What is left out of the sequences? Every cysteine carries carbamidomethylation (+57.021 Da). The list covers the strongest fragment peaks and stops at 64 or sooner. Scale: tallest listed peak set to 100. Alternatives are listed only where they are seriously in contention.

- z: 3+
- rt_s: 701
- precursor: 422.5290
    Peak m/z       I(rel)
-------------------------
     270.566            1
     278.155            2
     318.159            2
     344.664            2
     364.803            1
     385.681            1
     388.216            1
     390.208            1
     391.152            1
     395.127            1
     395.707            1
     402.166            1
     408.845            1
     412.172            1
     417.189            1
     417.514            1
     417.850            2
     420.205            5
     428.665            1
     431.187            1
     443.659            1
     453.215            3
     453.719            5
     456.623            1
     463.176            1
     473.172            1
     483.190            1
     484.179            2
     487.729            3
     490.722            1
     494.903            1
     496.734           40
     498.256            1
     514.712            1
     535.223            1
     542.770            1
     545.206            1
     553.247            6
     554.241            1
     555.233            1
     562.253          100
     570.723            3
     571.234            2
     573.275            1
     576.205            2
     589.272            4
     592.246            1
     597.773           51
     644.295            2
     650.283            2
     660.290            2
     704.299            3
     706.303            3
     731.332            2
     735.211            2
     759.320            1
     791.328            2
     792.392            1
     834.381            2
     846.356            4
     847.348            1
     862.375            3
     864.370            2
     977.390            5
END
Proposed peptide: AAMSDRVDSADK, probability 99%
Mods: none
Formula: C49H84N16O21S
Precursor error: -5.2 ppm
Explained intensity: 68%
Cleavages seen: 6 of 11
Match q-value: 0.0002
Fragment assignments: 395.71 -> y7^2+; 420.21 -> y4; 453.22 -> y8^2+; 487.73 -> y9-H2O^2+; 496.73 -> y9^2+; 553.25 -> y10-H2O^2+; 562.25 -> y10^2+; 597.77 -> y11^2+

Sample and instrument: Sample from Flavobacterium sp. F52. Recorded for this sample: strain: DSM2064 (UW101); material: whole cells; medium: minimal A medium with xyloglucan. Digestion: trypsin. The data come from Orbitrap Fusion.